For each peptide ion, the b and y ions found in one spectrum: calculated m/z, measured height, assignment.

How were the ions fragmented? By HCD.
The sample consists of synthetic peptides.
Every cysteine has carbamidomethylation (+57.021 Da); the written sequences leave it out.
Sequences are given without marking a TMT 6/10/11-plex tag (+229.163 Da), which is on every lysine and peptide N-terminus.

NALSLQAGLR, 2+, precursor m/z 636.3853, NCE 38
175.12	100	y1
288.20	4	y2
344.21	66	b1
345.22	13	y3
415.25	61	b2
416.26	16	y4
528.33	58	b3
544.32	11	y5
615.37	83	b4
657.40	13	y6
728.45	45	b5
744.44	33	y7
856.51	39	b6
857.52	41	y8
927.55	17	b7
928.56	42	y9
984.57	28	b8

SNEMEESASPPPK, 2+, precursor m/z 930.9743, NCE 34
317.20	7	b1
376.28	16	y1
413.26	2	y6++
431.25	6	b2
473.33	26	y2
560.29	18	b3
570.38	45	y3
667.43	100	y4
691.33	12	b4
754.47	14	y5
820.37	15	b5
825.50	4	y6
912.54	6	y7
949.41	14	b6
1036.45	11	b7
1041.58	3	y8
1107.48	13	b8
1170.62	2	y9
1194.51	31	b9
1291.57	1	b10
1301.66	2	y10

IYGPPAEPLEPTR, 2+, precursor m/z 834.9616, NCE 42
175.12	47	y1
276.17	3	y2
343.25	100	b1
373.22	94	y3
502.26	7	y4
506.32	45	b2
553.80	3	y10++
563.34	66	b3
660.39	10	b4
712.40	84	y6
828.48	12	b6
841.44	4	y7
912.48	6	y8
957.52	25	b7
1009.53	13	y9
1106.58	16	y10
1163.61	20	y11
1326.67	21	y12

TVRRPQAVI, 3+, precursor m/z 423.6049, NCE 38
132.10	51	y1
231.17	11	y2
293.70	9	b3++
331.22	13	b1
371.75	11	b4++
420.27	100	b5++
430.29	6	b2
469.80	4	y8++
484.30	34	b6++
519.82	30	b7++
527.32	2	y5
569.36	11	b8++
683.42	4	y6

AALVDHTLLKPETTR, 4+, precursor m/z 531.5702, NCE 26
175.12	12	y1
301.21	2	b1
302.16	3	y5++
372.24	3	b2
377.21	3	y3
418.75	100	b6++
469.27	96	b7++
475.62	100	y10+++
480.79	32	y6++
485.33	19	b3
507.66	98	b10+++
513.96	14	y11+++
525.81	11	b8++
537.33	36	y7++
546.98	1	y12+++
582.35	4	b9++
583.02	3	b12+++
584.40	9	b4
593.87	64	y8++
603.31	24	y5
644.40	69	y9++
650.39	3	b14+++
699.42	33	b5
712.92	7	y10++
760.98	1	b10++
770.44	8	y11++